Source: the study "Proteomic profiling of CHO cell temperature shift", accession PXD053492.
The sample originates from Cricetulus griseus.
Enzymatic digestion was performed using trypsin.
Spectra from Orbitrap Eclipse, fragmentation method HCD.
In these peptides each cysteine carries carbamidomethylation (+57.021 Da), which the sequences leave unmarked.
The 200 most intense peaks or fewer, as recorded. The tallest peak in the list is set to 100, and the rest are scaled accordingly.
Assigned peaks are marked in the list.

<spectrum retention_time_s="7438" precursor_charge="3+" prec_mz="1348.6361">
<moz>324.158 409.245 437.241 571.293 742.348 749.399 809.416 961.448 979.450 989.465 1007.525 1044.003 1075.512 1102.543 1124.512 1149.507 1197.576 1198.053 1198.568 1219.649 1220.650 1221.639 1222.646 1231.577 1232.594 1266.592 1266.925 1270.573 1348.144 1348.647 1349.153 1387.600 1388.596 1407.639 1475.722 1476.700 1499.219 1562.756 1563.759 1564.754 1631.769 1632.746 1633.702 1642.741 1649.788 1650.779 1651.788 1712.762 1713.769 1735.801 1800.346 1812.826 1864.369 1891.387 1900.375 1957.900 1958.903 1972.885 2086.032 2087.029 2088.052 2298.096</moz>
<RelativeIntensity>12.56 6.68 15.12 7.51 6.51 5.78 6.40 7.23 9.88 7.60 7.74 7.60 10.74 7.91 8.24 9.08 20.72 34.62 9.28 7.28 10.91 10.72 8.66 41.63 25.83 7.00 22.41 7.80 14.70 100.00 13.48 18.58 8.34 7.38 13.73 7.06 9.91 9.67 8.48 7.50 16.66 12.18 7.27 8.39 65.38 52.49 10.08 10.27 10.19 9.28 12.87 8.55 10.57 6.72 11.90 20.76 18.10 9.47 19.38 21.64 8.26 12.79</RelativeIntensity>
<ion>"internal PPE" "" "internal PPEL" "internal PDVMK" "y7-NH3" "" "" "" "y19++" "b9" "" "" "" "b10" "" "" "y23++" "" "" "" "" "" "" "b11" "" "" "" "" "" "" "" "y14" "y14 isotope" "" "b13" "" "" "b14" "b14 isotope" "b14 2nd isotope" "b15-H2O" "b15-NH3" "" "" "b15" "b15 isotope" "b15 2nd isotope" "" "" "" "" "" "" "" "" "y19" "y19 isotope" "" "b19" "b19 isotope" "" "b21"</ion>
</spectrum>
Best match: ADDAFEALRIEPFSSPPELPDVMKPQDSGGSANEQAVQ picked at isotope +1 (confidence 40%)
Neutral mass: 4042.886 Da (M+1 peak)